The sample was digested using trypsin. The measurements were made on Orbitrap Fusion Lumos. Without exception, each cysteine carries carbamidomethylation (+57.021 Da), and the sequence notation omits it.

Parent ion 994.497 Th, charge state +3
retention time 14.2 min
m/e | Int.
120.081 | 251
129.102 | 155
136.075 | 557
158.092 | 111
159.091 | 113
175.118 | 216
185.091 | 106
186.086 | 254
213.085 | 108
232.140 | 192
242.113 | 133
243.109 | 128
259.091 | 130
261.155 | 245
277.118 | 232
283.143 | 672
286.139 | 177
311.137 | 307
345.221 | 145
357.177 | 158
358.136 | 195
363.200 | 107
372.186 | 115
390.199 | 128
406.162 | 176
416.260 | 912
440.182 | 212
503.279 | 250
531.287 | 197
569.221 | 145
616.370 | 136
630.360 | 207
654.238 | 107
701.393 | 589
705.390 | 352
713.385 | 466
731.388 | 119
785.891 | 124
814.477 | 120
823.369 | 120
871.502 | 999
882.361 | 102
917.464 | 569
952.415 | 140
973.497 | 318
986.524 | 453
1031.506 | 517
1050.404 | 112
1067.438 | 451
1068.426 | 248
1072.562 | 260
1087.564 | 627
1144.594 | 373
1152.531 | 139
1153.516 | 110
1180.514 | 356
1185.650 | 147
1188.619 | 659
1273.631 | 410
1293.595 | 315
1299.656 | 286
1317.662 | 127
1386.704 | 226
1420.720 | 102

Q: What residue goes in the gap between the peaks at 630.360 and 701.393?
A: That is a gap of 71.033, so it matches alanine (A) (residue mass 71.037).

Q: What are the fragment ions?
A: 175.12 is y1 +R, 232.14 is y2 +G, 345.22 is y3 +I, 416.26 is y4 +A, 531.29 is y5 +D, 630.36 is y6 +V, 701.39 is y7 +A, 814.48 is y8 +L, 871.50 is y9 +G, 986.52 is y10 +D, 1087.56 is y11 +T, 1188.62 is y12 +T, 186.09 is b2 +AN, 823.37 is b8, 952.42 is b9 +E, 1067.44 is b10 +D, 1180.51 is b11 +I, 1293.60 is b12 +I, 1299.66 is y13-NH3, 1050.40 is b10-NH3, 158.09 is a2, 1152.53 is a11, 286.14 is int LDG, 357.18 is int DGLA

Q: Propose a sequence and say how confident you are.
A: ANLDGSQHEDIITTGLQTTDGLAVDAIGR
Posterior probability: 0.99
Also possible: nothing close

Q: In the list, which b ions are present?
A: b2, b8, b9, b10, b11 and b12.

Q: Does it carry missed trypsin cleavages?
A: None.